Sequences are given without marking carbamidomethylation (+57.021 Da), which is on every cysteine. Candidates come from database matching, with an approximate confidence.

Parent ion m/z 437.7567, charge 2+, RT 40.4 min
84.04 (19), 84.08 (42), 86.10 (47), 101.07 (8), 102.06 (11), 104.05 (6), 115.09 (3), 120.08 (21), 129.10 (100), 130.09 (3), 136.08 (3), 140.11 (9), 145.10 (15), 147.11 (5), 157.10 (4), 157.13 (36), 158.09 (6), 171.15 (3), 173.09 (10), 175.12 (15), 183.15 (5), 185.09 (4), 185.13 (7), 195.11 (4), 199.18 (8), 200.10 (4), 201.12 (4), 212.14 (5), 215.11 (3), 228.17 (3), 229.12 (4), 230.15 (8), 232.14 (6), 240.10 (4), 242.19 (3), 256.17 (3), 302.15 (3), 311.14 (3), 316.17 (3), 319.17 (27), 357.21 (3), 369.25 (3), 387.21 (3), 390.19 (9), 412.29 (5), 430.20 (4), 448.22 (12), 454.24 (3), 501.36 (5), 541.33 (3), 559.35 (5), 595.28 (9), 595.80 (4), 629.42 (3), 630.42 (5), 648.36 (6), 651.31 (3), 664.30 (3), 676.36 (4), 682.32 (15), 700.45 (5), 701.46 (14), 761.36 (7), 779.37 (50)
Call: no peptide assigned
Observed mass: 873.499 Da

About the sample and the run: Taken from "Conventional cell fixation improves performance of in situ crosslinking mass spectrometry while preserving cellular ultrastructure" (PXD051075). The study covers Escherichia coli and Homo sapiens. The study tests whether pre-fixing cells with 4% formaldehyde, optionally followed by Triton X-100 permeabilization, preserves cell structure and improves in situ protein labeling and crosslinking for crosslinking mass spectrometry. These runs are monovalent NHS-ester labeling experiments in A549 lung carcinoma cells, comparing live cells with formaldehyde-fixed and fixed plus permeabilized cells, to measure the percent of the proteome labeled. Recorded for this sample: strain: A549; material: cells; treatment: 4% formaldehyde fixation; dose: 1 mM labeling reagent; time: 30 min labeling; medium: Ham's F-12K with 10% FBS. The protease used was trypsin. Instrument and fragmentation method: Orbitrap Eclipse, HCD.